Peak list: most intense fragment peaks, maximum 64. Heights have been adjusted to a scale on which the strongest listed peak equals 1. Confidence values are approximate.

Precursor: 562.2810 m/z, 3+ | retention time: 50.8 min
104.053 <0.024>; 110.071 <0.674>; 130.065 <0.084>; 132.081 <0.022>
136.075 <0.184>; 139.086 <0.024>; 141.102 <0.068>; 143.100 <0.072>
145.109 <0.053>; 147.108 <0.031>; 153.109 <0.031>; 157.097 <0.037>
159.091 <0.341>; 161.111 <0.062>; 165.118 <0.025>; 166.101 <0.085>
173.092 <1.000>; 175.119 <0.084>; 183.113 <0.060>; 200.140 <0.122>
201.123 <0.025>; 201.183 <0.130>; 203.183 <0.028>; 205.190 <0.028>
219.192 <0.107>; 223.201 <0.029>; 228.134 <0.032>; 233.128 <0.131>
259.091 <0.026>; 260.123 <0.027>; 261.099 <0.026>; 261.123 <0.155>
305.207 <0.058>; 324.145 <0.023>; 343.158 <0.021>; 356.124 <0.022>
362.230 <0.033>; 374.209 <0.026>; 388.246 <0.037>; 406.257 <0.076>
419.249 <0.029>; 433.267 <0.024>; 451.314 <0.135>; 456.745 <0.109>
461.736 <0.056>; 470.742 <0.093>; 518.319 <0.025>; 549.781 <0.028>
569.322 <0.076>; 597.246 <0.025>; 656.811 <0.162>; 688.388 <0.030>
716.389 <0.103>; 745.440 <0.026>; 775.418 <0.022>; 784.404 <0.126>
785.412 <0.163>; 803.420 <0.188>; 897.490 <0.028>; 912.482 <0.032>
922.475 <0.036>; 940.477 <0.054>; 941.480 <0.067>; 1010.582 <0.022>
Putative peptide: [+304.2054]-TYFSHWADLSPG (near certain, 99%)
Calculated monoisotopic mass: 1683.8200 Da; Precursor mass error: +0.7 ppm; Bond coverage: 8 of 11; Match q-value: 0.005; Species: Ctenopharyngodon idella; Observed mass: 1683.821 Da; Termini: one end was not made by the enzyme; Order not fixed by the main ion series: W6-D8, P11-G12
What each peak is: 173.092 [y2]; 260.123 [y3]; 406.257 [b1]; 569.322 [b2]; 716.389 [b3]; 803.420 [b4]; 940.477 [b5]; 470.742 [b5²⁺]; 656.811 [b8²⁺]; 785.412 [b4-H2O]; 922.475 [b5-H2O]; 461.736 [b5-H2O²⁺]; 688.388 [a3]; 912.482 [a5]; 183.113 [internal LS-H2O]; 201.123 [internal LS]; 324.145 [internal HW]; 110.071 [imm(H)]; 136.075 [imm(Y)]; 159.091 [imm(W)]

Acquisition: The sample was sourced from Ctenopharyngodon idella. The digesting enzyme was trypsin. What were the spectra measured on? Q Exactive.